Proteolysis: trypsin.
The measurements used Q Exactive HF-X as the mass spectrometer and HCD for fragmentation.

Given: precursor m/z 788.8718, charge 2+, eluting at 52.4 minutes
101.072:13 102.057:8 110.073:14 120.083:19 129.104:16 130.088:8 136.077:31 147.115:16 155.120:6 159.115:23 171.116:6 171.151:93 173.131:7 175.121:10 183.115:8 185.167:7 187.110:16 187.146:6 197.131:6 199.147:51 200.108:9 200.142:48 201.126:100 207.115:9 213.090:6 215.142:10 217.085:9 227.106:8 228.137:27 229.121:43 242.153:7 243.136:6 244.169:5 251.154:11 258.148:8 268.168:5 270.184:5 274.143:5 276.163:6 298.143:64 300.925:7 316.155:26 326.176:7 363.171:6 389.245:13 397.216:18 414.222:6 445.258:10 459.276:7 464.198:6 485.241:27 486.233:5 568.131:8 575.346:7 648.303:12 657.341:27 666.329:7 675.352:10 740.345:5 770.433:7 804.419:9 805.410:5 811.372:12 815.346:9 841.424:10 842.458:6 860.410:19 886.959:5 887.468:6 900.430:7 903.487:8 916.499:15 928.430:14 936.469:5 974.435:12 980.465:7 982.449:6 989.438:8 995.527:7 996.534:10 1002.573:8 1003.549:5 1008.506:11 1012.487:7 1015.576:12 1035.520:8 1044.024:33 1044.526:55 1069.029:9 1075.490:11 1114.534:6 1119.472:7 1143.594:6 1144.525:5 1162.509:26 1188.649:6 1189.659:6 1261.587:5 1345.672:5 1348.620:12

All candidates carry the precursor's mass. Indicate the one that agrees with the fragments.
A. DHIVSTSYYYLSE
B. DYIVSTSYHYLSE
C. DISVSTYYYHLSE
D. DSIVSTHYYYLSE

(C)

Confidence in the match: 99%
Identified fragments:
mz,ion
485.24,y4
648.30,y5
811.37,y6
974.44,y7
1075.49,y8
1162.51,y9
1261.59,y10
1348.62,y11
229.12,b2
316.16,b3
217.09,y2-18
298.14,b3-18
397.22,b4-18
201.13,a2
274.14,int(SVS)
464.20,int(YYH)
102.06,immonium E
110.07,immonium H
136.08,immonium Y
Looks chimeric with: LTAQFVQITDNGLR [z=2] - y1 175.12, b2 215.14, y4 459.28, y6 675.35, y8 916.50, b9 1002.57